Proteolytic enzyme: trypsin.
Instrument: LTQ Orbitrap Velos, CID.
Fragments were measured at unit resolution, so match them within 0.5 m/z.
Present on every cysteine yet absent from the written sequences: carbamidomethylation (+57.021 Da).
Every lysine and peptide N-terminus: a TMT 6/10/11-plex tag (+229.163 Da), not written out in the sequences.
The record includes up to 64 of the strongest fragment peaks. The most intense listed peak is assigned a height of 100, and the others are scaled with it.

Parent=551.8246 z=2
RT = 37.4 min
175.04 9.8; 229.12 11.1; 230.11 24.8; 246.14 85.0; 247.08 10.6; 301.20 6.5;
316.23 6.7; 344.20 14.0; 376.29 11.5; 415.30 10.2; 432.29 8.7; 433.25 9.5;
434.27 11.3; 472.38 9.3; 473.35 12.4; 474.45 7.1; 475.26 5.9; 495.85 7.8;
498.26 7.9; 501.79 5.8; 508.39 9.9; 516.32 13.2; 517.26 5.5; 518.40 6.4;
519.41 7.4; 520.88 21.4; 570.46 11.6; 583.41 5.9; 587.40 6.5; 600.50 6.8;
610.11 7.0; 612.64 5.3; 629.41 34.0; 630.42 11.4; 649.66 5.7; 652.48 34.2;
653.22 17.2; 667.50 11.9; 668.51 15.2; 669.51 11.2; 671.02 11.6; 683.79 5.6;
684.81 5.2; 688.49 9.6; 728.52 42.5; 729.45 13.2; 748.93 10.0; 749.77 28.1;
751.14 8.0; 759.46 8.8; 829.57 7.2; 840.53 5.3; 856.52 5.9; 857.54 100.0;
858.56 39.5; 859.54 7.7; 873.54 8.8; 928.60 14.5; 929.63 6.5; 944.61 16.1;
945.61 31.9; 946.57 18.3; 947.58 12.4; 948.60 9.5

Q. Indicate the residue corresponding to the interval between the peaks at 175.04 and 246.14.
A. The gap is 71.10, which matches alanine (A), residue mass 71.04.

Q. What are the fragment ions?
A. 175.04: y1 +R, 246.14: y2 +A, 587.40: y5 +LVE, 688.49: y6 +T, 759.46: y7 +A, 344.20: b1 +N, 415.30: b2 +A, 516.32: b3 +T, 629.41: b4 +L, 728.52: b5 +V, 857.54: b6 +E, 928.60: b7 +A, 229.12: y2-NH3, 498.26: b3-H2O, 840.53: b6-NH3, 316.23: a1, 829.57: a6, 517.26: b3 13C, 630.42: b4 13C, 729.45: b5 13C, 858.56: b6 13C, 929.63: b7 13C

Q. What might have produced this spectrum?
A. NATLVEAR [99%]

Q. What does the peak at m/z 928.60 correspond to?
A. The peak at m/z 928.60 is assigned to b7, which represents the first 7 residues (NATLVEA), charge 1+.

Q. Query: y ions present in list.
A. y1, y2, y5, y6 and y7.

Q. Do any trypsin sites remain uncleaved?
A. Zero missed sites.

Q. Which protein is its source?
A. PDZ domain-containing protein (PCAL00307_LOCUS2079, A0A6S8RVM3), residues 377 to 384.